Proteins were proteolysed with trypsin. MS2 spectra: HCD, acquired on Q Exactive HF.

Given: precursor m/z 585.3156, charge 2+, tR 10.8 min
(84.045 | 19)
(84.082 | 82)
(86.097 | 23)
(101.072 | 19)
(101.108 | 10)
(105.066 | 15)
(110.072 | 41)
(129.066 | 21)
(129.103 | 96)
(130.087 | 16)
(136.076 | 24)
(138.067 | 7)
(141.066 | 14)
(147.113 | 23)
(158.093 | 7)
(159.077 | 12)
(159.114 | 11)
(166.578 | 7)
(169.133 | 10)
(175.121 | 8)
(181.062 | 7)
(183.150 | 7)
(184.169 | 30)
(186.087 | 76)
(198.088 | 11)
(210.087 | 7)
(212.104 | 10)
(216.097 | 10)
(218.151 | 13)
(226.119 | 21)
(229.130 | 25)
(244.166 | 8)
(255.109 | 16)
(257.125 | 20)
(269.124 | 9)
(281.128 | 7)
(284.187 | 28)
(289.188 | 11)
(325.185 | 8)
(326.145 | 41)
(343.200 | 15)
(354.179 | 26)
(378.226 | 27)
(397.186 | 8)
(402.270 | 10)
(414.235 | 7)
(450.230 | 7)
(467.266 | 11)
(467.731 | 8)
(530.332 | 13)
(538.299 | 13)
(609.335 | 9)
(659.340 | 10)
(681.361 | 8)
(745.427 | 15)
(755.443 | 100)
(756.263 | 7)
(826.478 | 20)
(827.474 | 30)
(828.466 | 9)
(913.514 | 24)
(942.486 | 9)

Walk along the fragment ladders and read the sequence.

For precursor m/z 585.3156 and charge 2+: neutral mass 1168.617 Da.

y series, read from the C-terminus, starting from water plus a proton (19.018):
y1 147.113: +128.095 = K
y2 218.151: +71.038 = A
y3 289.188: +71.037 = A
y4 402.270: +113.082 = L/I
y5 530.332: +128.062 = Q
y7 755.443: +225.111 = maybe P + Q; order not shown
y8 826.478: +71.035 = A
y9 913.514: +87.036 = S
What is left from the last y ion to MH+: 256.11 = possibly Q + Q

In the b series, reading runs from the N-terminus and begins at a proton (1.007):
b? 129.066: +128.059 = maybe Q, or A + G; order not shown
b? 186.087: +57.021 = G
b? 257.125: +71.038 = A

Partial sequence: (128.059 Da)GASA(225.111 Da)QLAAK. Read L as L or I.

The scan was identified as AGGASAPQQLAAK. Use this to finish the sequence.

AG accounts for the 128.059 gap (calc. 128.059).
PQ accounts for the 225.111 gap (calc. 225.111).
The whole peptide comes to 1168.620 Da, against 1168.617 measured.

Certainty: confident, 99%
Fragment matches: 755.443 = y7 | 129.103 = y1-18 | 84.082 = K-17 immonium | 186.087 = b3 | 326.145 = b5-18 | 378.226 = y7^2+ | 354.179 = internal PQQ | 229.130 = a4 | 913.514 = y9 | 147.113 = y1 | 86.097 = L/I immonium | 129.066 = b2 | 257.125 = b4 | 826.478 = y8 | 84.045 = Q-17 immonium | 101.072 = a2 | 130.087 = y1-17 | 530.332 = y5 | 218.151 = y2 | 538.299 = internal PQQLA | 198.088 = internal GAS-18 | 289.188 = y3 | 467.266 = internal PQQL | 216.097 = internal GAS | 101.108 = K immonium | 402.270 = y4 | 609.335 = internal PQQLAA | 397.186 = b6-18 | 158.093 = a3